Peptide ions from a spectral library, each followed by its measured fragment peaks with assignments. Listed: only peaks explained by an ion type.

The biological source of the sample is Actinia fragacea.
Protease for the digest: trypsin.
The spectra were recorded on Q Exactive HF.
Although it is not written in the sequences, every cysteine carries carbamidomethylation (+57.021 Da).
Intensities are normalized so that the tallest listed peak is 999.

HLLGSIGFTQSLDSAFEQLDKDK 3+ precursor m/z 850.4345
110.071 (732) = immonium H
120.080 (546) = immonium F
216.097 (204) = internal-QS
223.154 (694) = a(2)
251.149 (999) = b(2)
306.143 (229) = internal-GFT
346.222 (248) = b(3)-H2O
390.232 (312) = y(3)
421.255 (182) = b(4)
463.755 (202) = b(9)++
505.259 (260) = y(4)
603.359 (221) = b(6)-H2O
678.388 (508) = b(7)
729.367 (206) = y(6)-NH3
746.394 (306) = y(6)
825.457 (503) = b(8)
875.443 (304) = y(7)
926.497 (270) = b(9)
1022.513 (280) = y(8)
1093.537 (274) = y(9)
1141.593 (224) = b(11)
1180.573 (512) = y(10)
1295.595 (580) = y(11)
1408.685 (165) = y(12)
1409.684 (236) = y(12) isotope
1495.719 (490) = y(13)
Confidence: 0.99